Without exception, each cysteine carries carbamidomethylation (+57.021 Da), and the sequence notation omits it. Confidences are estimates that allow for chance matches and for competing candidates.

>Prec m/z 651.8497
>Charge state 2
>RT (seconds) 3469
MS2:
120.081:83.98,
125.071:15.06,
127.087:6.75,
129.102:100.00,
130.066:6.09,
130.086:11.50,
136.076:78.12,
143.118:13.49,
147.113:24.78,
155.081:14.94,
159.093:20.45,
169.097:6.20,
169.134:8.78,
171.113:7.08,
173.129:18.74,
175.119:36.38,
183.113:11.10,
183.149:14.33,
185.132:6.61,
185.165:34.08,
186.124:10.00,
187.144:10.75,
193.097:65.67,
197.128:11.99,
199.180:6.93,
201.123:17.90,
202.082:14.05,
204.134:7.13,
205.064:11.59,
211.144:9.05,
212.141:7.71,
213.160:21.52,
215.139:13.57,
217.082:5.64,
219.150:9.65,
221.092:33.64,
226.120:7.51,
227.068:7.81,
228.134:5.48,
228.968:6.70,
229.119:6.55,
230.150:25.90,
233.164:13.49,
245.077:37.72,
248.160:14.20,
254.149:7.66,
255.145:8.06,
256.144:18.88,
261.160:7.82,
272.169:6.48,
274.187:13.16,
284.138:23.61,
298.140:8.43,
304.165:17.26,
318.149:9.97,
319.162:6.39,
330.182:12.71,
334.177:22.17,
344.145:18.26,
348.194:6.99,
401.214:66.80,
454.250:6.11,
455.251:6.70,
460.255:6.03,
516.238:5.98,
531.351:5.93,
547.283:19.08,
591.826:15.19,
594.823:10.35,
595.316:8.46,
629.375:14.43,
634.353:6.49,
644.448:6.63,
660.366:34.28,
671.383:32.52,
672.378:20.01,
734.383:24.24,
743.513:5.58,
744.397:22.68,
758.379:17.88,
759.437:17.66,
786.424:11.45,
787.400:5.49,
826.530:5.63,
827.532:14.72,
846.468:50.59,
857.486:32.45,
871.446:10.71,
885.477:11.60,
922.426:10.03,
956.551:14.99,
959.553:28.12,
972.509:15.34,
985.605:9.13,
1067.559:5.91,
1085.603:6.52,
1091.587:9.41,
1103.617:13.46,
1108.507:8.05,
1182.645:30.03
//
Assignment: EDVLSVLSSTPR, confident, 99%
Mods: none
Monoisotopic mass: 1301.6827 Da
Bond coverage: 9 of 11
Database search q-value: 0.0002
Observed mass: 1301.685 Da
Ions assigned: y1 = 175.12, a2 = 217.08, b2-H2O = 227.07, b2 = 245.08, y2-NH3 = 255.15, y2 = 272.17, b3 = 344.15, y4 = 460.26, y5 = 547.28, y6 = 660.37, y7 = 759.44, y8 = 846.47, y9 = 959.55

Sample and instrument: Sample conditions: organism: Metallosphaera javensis; material: whole cells; treatment: none (host monoculture). The protease used was trypsin. Instrument: Orbitrap Exploris 480; fragmentation: HCD.